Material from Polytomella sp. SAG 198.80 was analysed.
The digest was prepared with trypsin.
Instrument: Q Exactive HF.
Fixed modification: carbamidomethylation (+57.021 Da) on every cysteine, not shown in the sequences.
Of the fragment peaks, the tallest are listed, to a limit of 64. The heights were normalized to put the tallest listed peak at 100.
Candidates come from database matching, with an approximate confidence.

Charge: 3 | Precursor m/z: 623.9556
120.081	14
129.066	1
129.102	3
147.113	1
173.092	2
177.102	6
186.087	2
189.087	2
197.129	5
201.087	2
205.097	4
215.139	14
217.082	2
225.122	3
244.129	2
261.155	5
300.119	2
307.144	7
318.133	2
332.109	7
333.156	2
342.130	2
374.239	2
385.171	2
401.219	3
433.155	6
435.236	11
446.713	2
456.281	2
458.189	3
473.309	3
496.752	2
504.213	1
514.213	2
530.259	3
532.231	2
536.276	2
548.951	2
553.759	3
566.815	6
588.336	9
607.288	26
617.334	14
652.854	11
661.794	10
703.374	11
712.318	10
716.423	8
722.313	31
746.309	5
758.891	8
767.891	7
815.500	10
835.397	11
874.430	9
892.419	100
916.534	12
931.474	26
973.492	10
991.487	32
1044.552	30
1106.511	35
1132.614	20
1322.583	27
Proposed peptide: EIGFTSEDVGLDGDKCK [very strong]
Mods: only the fixed ones
Source protein: S-adenosylmethionine synthase (PPAR00522_LOCUS7771, A0A7S0YBR9)
Protein positions: 78-94
Residues whose order the peaks leave open: E1-F4, S6-E7, G13-D14
Interpreted peaks: [(120.08, "imm. F"), (129.10, "y1-H2O+"), (147.11, "y1+"), (177.10, "internal-GF-CO"), (189.09, "internal-TS"), (205.10, "internal-GF"), (215.14, "a2+"), (217.08, "internal-SE"), (225.12, "b2-H2O+"), (244.13, "internal-DK"), (307.14, "y2+"), (332.11, "internal-SED"), (433.16, "internal-TSED"), (435.24, "y3+"), (446.71, "y8++"), (530.26, "b5-H2O+"), (553.76, "y10++"), (607.29, "y5+"), (661.79, "y12++"), (712.32, "y13++"), (722.31, "y6+"), (835.40, "y7+"), (892.42, "y8+"), (991.49, "y9+"), (1106.51, "y10+"), (1322.58, "y12+")]